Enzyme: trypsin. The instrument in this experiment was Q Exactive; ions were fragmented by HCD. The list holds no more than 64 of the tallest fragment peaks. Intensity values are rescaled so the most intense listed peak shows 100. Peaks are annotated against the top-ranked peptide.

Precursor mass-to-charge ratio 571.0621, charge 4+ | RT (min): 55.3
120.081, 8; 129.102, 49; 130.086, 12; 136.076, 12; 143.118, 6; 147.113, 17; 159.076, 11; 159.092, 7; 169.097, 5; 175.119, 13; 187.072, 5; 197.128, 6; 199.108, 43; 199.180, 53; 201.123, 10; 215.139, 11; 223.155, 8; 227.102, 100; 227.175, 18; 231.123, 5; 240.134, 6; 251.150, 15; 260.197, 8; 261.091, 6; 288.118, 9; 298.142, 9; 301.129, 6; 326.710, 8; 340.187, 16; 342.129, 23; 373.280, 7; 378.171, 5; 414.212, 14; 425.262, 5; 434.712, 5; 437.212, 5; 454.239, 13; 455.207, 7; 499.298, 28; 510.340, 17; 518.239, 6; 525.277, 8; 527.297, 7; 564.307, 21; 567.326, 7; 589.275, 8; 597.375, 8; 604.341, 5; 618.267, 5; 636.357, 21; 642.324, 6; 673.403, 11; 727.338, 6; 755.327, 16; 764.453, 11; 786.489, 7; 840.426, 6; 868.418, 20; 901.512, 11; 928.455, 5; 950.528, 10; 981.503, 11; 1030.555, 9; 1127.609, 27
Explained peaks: y1 +K at 147.113; y2 +I at 260.197; y3 +L at 373.280; y4 +H at 510.340; y5 +Y at 673.403; y6 +L at 786.489; y7 +D at 901.512; y8 +E at 1030.555; y9 +P at 1127.609; y9^2 at 564.307; b2 +IL at 227.175; b6 at 597.375; y1-18 at 129.102; y1-17 at 130.086; a2 at 199.180; int APE at 298.142; int PEI at 340.187; int PED at 342.129; int LYH at 414.212; int LYHL at 527.297; immonium Y at 136.076
Interpretation: ILKANGM[+15.9949]APEIPEDLYHLIK [confident]
Mods: oxidation on M7; Formula: C104H169N25O30S; Explained intensity: 41%; Backbone bonds with an ion: 11 of 19; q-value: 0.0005; Neutral mass: 2280.219 Da; Residues whose order the peaks leave open: K3-G6, M7-I11